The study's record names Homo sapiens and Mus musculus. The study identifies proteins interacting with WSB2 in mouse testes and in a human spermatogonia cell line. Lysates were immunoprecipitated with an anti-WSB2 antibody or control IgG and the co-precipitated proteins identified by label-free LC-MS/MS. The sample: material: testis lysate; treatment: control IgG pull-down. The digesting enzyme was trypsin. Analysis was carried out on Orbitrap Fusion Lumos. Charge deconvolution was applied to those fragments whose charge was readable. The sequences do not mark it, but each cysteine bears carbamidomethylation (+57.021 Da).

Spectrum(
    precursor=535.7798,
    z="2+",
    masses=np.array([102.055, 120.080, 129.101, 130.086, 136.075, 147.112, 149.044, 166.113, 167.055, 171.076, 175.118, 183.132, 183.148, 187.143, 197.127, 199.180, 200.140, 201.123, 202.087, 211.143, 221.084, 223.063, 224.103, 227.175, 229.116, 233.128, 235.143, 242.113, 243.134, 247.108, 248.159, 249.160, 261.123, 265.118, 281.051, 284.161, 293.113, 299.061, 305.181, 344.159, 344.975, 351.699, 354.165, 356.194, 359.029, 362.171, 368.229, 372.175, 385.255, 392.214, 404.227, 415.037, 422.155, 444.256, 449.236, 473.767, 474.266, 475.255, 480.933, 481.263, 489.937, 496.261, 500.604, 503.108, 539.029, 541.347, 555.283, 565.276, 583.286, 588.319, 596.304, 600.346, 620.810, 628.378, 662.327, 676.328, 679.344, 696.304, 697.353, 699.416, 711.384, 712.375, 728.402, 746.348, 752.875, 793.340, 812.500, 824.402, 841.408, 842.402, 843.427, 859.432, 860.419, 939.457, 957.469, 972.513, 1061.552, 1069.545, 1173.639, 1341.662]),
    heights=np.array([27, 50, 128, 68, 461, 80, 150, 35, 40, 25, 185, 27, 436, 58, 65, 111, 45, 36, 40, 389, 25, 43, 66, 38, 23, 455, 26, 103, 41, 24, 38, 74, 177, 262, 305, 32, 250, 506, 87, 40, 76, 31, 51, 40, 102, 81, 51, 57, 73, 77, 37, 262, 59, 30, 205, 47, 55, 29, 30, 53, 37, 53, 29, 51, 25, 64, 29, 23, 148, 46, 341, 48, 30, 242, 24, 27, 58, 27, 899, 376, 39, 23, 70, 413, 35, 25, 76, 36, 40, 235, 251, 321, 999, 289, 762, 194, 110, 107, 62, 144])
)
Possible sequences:
1. YPLTFGSGTK | almost certain, 99%
PTMs: none
Precursor mass error: +0.6 ppm
Taxon: Mus musculus
Order taken from the database: Y1-P2
Fragment annotation: 147.112 y1; 248.159 y2; 305.181 y3; 392.214 y4; 449.236 y5; 596.304 y6; 697.353 y7; 261.123 b2; 475.255 b4; 679.344 b6; 129.101 y1-H2O; 130.086 y1-NH3; 356.194 b3-H2O; 233.128 a2; 120.080 immonium F; 136.075 immonium Y